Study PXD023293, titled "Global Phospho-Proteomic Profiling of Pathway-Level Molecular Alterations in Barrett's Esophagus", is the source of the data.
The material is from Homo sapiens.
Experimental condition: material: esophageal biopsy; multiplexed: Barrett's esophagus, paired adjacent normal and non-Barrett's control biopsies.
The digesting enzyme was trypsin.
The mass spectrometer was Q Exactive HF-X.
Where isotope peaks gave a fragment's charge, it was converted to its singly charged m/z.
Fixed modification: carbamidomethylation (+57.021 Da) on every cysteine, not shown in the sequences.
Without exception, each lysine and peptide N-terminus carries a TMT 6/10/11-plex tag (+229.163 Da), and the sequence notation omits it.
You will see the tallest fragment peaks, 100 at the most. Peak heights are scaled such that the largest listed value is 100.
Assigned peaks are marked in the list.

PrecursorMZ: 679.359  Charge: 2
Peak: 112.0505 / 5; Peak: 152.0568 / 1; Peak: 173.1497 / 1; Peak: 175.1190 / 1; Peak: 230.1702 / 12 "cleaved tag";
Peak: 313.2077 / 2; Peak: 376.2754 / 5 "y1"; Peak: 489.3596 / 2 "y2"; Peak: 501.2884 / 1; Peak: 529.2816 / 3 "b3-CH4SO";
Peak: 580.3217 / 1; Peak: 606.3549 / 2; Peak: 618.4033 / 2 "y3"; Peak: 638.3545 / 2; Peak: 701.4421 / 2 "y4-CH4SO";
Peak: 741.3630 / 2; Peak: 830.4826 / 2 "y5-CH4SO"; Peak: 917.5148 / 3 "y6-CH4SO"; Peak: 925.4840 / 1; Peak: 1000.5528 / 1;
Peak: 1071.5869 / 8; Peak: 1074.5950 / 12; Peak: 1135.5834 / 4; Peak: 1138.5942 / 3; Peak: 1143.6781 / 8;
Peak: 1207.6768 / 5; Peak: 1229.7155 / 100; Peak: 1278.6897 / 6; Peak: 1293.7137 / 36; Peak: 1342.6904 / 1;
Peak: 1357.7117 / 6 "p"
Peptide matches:
1. M(+15.99)SEM(+15.99)ELK	fairly high
Molecular formula: C51[13C]8H102N10[15N]2O19S2
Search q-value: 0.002
Neutral mass: 1356.703 Da
Order not fixed by the main ion series: M1-M4